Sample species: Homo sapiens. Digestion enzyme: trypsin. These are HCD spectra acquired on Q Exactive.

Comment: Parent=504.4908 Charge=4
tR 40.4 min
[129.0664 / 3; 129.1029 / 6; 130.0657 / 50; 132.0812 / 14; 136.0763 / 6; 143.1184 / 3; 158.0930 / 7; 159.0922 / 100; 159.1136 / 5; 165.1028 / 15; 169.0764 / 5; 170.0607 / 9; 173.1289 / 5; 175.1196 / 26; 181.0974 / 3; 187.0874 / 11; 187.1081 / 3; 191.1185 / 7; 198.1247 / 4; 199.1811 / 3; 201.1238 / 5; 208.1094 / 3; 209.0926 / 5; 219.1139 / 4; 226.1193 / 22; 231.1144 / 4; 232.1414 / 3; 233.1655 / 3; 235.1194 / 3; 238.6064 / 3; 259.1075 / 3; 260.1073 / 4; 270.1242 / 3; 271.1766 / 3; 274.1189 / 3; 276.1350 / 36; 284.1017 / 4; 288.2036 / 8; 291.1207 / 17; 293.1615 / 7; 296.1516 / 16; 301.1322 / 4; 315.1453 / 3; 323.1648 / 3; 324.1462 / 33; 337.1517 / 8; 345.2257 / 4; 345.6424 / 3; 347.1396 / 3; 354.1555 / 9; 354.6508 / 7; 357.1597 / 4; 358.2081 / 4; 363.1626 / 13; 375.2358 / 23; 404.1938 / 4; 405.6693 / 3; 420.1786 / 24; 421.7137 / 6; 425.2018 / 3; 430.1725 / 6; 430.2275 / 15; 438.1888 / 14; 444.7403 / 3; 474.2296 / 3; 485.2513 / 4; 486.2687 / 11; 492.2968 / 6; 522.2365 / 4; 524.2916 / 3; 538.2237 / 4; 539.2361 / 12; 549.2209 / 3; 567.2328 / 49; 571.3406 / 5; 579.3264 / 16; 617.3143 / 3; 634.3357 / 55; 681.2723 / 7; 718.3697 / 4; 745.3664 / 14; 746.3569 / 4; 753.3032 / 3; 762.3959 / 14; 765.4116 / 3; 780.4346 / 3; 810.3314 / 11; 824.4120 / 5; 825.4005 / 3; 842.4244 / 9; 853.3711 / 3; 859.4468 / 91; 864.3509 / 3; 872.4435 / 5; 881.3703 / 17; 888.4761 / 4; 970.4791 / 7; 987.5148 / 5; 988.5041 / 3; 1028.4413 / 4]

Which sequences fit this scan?
HWNEWGAFQPQMQSLR (firm, 99%)

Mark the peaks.
159.0922: imm. W; 859.4468: y7; 634.3357: y5; 567.2328: b4; 276.1350: internal FQ; 324.1462: b2; 175.1196: y1; 420.1786: b3-H2O; 375.2358: y3; 226.1193: internal QP; 881.3703: b7; 296.1516: a2; 430.2275: y7++; 745.3664: y6-NH3; 438.1888: b3; 762.3959: y6; 539.2361: a4; 810.3314: b6; 486.2687: y4-NH3; 842.4244: y7-NH3; 288.2036: y2; 158.0930: y1-NH3; 191.1185: internal AF-CO; 970.4791: y8-NH3; 421.7137: y7-NH3++; 430.1725: internal WNE; 987.5148: y8; 173.1289: internal SL-CO; 201.1238: internal SL; 485.2513: y8-H2O++; 358.2081: y3-NH3; 404.1938: internal GAFQ; 219.1139: internal AF; 357.1597: internal PQM; 1028.4413: b8; 301.1322: internal WN; 260.1073: internal QM; 198.1247: internal QP-CO; 864.3509: b7-NH3; 271.1766: y2-NH3; 549.2209: b4-H2O; 617.3143: y5-NH3; 347.1396: internal MQS; 315.1453: internal WGA; 405.6693: b6++; 129.0664: internal GA; 853.3711: a7

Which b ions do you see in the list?
b2, b3, b4, b6, b7 and b8.

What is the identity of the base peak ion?
m/z 159.0922 = imm. W; the immonium ion of tryptophan.

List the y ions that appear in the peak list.
y1, y2, y3, y5, y6, y7 and y8.

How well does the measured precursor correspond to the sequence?
theoretical_mz=504.4890; error=+3.6 ppm.